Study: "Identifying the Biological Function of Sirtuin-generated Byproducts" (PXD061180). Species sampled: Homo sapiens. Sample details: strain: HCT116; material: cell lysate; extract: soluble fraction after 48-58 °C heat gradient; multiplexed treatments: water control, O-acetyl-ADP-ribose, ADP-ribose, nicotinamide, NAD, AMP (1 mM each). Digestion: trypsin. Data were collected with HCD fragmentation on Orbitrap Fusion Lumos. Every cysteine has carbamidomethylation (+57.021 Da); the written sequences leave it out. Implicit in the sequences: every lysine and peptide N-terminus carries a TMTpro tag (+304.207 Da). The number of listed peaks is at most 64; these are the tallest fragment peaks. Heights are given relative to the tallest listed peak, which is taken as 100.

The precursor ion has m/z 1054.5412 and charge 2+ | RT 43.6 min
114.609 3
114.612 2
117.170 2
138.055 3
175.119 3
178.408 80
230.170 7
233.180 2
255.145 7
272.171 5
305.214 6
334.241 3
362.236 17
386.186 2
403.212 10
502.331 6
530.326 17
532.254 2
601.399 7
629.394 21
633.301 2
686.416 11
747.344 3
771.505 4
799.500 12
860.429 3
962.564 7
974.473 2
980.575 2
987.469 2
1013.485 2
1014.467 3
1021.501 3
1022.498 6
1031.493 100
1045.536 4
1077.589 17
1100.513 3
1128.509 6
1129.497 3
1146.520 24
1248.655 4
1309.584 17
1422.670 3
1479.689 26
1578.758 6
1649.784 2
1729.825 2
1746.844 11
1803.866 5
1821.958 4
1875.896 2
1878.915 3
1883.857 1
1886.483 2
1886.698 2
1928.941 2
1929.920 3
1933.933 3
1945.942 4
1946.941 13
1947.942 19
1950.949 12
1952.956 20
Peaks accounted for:
y(1) +R 175.119
y(2) +P 272.171
y(3) +M 403.212
y(4) +E 532.254
y(5) +T 633.301
y(6) +N 747.344
y(7) +I 860.429
y(8) +N 974.473
y(12) 1479.689
y(13) +V 1578.758
b(3) +PAG 530.326
b(4) +V 629.394
b(9) 1248.655
y(2)-NH3 255.145
y(3)-NH3 386.186
a(3) 502.331
a(4) 601.399
precursor-H2O²⁺ 1045.536
cleaved tag 305.214
Best hit: PAGVIYNDNINTEMPR
Estimated confidence: 0.45
Runners-up: PAVGIYNDNINTEMPR (0.25)